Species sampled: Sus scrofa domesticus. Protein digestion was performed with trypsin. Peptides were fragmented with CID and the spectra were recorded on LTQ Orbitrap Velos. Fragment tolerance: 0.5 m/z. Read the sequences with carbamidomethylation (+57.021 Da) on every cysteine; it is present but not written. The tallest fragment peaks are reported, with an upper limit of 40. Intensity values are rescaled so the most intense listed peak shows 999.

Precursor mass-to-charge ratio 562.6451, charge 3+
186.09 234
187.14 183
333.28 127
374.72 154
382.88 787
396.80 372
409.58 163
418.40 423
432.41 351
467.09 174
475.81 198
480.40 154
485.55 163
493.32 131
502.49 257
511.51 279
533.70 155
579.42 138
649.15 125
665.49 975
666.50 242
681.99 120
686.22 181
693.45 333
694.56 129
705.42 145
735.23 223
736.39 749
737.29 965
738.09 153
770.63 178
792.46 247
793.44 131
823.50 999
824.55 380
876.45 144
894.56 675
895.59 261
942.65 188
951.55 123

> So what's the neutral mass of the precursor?
The m/z less the proton mass (1.00728), all multiplied by 3, is 1684.913 Da.

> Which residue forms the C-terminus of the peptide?
Lysine (K)

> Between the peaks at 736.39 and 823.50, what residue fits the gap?
The step is 87.11; serine (S) has residue mass 87.03 and matches it.

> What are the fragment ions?
* 186.09 = a2
* 333.28 = y5(2+) or b3-18
* 396.80 = b7(2+)
* 432.41 = b8(2+)
* 475.81 = b9(2+)
* 502.49 = y4 or b10-18(2+)
* 511.51 = b10(2+)
* 665.49 = y5
* 666.50 = y5+i
* 693.45 = b6
* 694.56 = b6+i
* 736.39 = y6
* 737.29 = y13(2+)
* 770.63 = b14(2+)
* 792.46 = b7
* 793.44 = b7+i
* 823.50 = y7
* 824.55 = y7+i
* 894.56 = y8
* 895.59 = y8+i

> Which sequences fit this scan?
NVHKDVVASAYEIIK (prob. 0.99)